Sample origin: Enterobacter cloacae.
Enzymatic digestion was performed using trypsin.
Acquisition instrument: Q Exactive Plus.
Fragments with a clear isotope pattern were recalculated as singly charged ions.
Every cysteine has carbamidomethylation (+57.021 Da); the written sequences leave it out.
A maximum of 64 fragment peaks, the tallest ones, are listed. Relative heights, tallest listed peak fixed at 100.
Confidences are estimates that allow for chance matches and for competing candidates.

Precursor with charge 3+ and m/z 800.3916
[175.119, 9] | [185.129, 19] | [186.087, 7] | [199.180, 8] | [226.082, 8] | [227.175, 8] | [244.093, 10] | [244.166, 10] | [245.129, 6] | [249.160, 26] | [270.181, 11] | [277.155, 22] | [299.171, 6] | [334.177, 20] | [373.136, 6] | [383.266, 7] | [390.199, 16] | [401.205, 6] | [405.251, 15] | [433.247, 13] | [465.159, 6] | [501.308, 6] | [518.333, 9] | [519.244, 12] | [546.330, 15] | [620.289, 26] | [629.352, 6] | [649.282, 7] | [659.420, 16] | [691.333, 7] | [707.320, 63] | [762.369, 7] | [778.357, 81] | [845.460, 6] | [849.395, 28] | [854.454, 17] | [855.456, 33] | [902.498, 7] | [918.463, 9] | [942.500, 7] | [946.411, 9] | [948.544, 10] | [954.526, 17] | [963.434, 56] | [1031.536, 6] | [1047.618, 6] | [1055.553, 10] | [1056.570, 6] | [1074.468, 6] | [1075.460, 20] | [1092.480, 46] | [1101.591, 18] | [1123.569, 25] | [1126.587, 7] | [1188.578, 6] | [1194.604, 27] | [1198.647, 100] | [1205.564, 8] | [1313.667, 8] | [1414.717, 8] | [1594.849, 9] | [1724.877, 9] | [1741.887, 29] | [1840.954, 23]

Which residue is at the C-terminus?
The residue is lysine (K).

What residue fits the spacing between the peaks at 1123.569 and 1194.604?
They sit 71.035 apart, and that matches alanine (A) (residue mass 71.037).

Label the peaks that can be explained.
y3 390.199
y4 519.244
y5 620.289
y6 707.320
y7 778.357
y8 849.395
y9 963.434
y10 1092.480
y11 1205.564
b2 277.155
b3 334.177
b4 433.247
b5 546.330
b6 659.420
b10 1123.569
b11 1194.604
y9-NH3 946.411
y10-H2O 1074.468
y10-NH3 1075.460
a2 249.160
a4 405.251
a5 518.333
internal AI 185.129
internal NA 186.087
internal LL-CO 199.180
internal EN-H2O 226.082
internal LL 227.175
internal EN 244.093
internal LGV 270.181
internal ENE 373.136
internal LGVL 383.266
internal YDAD 465.159

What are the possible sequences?
YLGVLLYDADAIENAASTENEK [almost certain, 99%]

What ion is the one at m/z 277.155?
At m/z 277.155: b2, corresponding to the first 2 residues (YL), charge 1+.

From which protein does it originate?
nitrate reductase (quinone) (narH, A0A427KG92), residues 268 to 289.

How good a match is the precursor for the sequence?
Theoretical m/z = 800.3919, thus error = -0.4 ppm.

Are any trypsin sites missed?
None present.